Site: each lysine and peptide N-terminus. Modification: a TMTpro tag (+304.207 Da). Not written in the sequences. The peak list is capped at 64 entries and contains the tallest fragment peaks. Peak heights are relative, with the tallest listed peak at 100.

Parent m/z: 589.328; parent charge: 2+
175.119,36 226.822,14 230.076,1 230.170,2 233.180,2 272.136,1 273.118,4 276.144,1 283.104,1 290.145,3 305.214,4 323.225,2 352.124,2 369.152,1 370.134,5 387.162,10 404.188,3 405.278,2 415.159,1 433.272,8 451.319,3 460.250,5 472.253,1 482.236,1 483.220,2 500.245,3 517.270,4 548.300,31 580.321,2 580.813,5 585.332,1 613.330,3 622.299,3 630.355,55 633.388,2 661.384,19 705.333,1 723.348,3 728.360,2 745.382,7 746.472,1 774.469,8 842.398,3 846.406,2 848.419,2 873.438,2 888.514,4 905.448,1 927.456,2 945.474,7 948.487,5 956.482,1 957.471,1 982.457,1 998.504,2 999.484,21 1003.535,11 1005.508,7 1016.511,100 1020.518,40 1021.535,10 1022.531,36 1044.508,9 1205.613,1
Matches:
* QDLLNDR (99%)
Mods: only the fixed ones; Theoretical neutral mass: 1176.6423 Da; Intensity explained: 43%; Measured neutral mass: 1176.641 Da; Order not shown by the fragments: none
Ion assignments: y5 at 630.355, y1 at 175.119, b2 at 548.300, b3 at 661.384, b6 at 1003.535, y3-NH3 at 387.162, b4 at 774.469, b1 at 433.272, y6 at 745.382, p-NH3 2+ at 580.813, y2-NH3 at 273.118, y4 at 517.270, tag ion at 305.214, b5 at 888.514, y2 at 290.145, y4-NH3 at 500.245, y5-NH3 at 613.330, y3 at 404.188, a3 at 633.388, p-H2O 2+ at 580.321, y6-NH3 at 728.360, a1 at 405.278, a4 at 746.472, y2-H2O at 272.136, int(ND) at 230.076

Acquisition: enzyme=trypsin. The mass spectrometer was Orbitrap Fusion Lumos.